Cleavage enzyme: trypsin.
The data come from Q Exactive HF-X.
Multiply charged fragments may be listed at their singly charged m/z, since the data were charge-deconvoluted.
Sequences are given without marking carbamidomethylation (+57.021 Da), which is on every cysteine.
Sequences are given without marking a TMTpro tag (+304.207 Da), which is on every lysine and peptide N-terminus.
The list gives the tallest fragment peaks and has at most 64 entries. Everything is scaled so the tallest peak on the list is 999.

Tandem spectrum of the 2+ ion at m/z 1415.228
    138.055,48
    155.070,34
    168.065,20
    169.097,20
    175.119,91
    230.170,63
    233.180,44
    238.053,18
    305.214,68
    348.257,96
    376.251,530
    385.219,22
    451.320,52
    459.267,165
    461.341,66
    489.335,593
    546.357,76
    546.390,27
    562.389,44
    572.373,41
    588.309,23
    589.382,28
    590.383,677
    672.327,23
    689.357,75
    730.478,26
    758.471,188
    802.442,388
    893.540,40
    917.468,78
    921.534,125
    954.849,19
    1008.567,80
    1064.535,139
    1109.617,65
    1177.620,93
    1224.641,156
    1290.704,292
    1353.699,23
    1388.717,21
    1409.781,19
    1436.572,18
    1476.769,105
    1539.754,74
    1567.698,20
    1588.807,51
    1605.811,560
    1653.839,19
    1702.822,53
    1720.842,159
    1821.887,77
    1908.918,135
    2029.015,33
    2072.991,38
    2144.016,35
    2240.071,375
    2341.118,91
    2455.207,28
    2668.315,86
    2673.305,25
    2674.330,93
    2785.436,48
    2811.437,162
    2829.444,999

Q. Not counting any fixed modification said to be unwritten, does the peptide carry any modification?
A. Yep: deamidation on N9.

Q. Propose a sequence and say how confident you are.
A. AITPAYSTN(deam)EADIIFDITEGNLR
Estimated confidence: 99%
Alternatives: none close

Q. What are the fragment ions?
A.
- internal PA, 169.097
- y1, 175.119
- cleaved tag, 305.214
- a1, 348.257
- b1, 376.251
- y3-17, 385.219
- y4, 459.267
- a2, 461.341
- b2, 489.335
- a3, 562.389
- b3-18, 572.373
- y5, 588.309
- b3, 590.383
- y6-17, 672.327
- y6, 689.357
- a5, 730.478
- b5, 758.471
- y7, 802.442
- a6, 893.540
- y8, 917.468
- b6, 921.534
- b7, 1008.567
- y9, 1064.535
- b8, 1109.617
- y10, 1177.620
- b9, 1224.641
- y11, 1290.704
- y12-17, 1388.717
- y13, 1476.769
- b12, 1539.754
- y14, 1605.811
- y15-18, 1702.822
- y15, 1720.842
- y16, 1821.887
- y17, 1908.918
- y20, 2240.071
- y21, 2341.118
- precursor, 2829.444